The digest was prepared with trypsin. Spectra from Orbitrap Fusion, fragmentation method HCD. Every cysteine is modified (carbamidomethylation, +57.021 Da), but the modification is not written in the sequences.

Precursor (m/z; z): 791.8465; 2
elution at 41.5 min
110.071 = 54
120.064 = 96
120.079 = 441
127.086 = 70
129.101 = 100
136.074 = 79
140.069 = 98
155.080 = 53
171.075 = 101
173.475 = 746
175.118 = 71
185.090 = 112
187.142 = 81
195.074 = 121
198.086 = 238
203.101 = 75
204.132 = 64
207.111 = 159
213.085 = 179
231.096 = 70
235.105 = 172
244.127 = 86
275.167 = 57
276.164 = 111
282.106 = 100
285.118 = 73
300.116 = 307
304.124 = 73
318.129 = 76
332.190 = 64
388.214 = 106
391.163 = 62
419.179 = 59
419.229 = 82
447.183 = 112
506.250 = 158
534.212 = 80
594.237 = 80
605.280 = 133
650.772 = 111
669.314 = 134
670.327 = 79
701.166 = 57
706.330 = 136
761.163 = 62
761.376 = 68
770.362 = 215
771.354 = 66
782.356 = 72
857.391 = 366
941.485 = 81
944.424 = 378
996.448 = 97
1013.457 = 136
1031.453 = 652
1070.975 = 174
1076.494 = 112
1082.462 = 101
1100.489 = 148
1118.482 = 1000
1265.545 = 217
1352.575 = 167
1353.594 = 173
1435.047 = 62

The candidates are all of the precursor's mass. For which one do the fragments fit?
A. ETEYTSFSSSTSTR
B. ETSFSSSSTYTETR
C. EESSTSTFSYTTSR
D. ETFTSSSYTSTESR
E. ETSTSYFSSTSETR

B = ETSFSSSSTYTETR.

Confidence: 0.99
Ion assignments: 175.118 = y1, 276.164 = y2, 506.250 = y4, 669.314 = y5, 770.362 = y6, 857.391 = y7, 944.424 = y8, 1031.453 = y9, 1118.482 = y10, 1265.545 = y11, 1352.575 = y12, 231.096 = b2, 318.129 = b3, 1013.457 = y9-H2O, 1100.489 = y10-H2O, 213.085 = b2-H2O, 300.116 = b3-H2O, 447.183 = b4-H2O, 534.212 = b5-H2O, 203.101 = a2, 207.111 = int. SF-CO, 235.105 = int. SF, 120.079 = immonium F, 136.074 = immonium Y